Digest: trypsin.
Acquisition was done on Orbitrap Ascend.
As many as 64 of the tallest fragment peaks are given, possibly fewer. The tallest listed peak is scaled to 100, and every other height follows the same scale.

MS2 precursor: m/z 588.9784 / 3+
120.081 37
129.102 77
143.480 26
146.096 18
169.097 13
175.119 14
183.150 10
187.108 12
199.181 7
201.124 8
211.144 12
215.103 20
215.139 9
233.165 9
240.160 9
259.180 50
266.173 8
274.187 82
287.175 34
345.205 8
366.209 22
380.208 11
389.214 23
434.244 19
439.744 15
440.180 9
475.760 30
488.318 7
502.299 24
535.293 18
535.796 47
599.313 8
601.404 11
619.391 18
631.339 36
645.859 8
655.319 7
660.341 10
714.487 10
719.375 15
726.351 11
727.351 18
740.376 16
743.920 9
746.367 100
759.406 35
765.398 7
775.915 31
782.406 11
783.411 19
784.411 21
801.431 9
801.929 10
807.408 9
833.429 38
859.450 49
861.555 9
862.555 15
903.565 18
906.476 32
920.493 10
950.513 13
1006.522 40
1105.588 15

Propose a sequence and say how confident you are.
VDLM[+15.9949]K[+57.0215]VFLDEIDVR
Estimated probability: 90%

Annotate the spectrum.
746.37 [y6], 274.19 [y2], 859.45 [y7], 1006.52 [y8], 833.43 [y13(2+)], 120.08 [F immonium], 631.34 [y5], 759.41 [b6], 906.48 [b7], 775.92 [y12(2+)], 502.30 [y4], 389.21 [y3], 215.10 [b2], 1105.59 [y9], 719.38 [y11(2+)], 175.12 [y1], 187.11 [a2], 380.21 [b6(2+)], 660.34 [b5], 801.93 [y13-CH4SO(2+) isotope], 801.43 [y13-CH4SO(2+)], 743.92 [y12-CH4SO(2+)], 645.86 [y10(2+)]

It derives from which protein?
Condensin complex subunit capg-1 (capg-1, G5EFJ4), residues 126 to 139.